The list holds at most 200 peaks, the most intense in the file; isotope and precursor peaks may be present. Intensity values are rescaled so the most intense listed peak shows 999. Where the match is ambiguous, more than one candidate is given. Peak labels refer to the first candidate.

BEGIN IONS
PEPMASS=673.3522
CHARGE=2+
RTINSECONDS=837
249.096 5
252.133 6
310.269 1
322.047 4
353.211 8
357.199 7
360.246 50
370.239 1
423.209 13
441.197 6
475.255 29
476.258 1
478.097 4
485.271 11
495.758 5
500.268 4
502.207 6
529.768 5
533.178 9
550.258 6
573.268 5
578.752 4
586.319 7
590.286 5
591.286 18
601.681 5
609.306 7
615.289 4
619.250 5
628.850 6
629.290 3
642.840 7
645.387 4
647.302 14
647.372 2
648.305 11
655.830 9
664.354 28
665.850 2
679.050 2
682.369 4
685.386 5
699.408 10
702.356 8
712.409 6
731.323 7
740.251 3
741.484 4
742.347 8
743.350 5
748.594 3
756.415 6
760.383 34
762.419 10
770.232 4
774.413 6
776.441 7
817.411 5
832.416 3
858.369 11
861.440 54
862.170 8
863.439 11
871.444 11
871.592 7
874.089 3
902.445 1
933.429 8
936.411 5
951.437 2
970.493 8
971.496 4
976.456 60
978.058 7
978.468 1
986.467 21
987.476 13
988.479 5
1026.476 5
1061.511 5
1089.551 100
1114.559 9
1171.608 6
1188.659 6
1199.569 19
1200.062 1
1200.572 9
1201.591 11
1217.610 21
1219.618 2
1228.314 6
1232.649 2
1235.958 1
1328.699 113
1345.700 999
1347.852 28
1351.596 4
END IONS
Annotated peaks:
- y4, 475.26
- y5 +N[+0.9840], 590.29
- y6 +G, 647.30
- y7 +L, 760.38
- y8 +T, 861.44
- y9 +D, 976.46
- y10 +L, 1089.55
- y11 +Q, 1217.61
- y11++, 609.31
- b3 +KQL, 370.24
- b4 +D, 485.27
- b5 +T, 586.32
- b6 +L, 699.41
- b7 +G, 756.42
- b8 +N[+0.9840], 871.44
- b9 +D, 986.47
- b10 +K, 1114.56
- y5-NH3, 573.27
- y6-H2O, 629.29
- y11-H2O, 1199.57
- b3-NH3, 353.21
- b6-NH3, 682.37
- prec-H2O++, 664.35
- prec, 1345.70
- y4 M+1, 476.26
- y6 M+1, 648.31
- b9 M+1, 987.48
- b9 M+2, 988.48
- y11-H2O M+1, 1200.57
Candidate peptides: {"KQLDTLGN[+0.9840]DKGR": "98%"}
Modifications: deamidation on N8
Chemical formula: C55H96N18O21
Matched intensity: 73%
Bond coverage: 10 of 11
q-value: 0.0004
Protein's organism: Homo sapiens
Measured neutral mass: 1344.690 Da
Residues the ladder does not order: G11-R12

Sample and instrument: Origin (species): Homo sapiens. Sample details: material: esophageal biopsy. Proteins were cut into peptides with trypsin. The measurements were made on timsTOF Pro 2.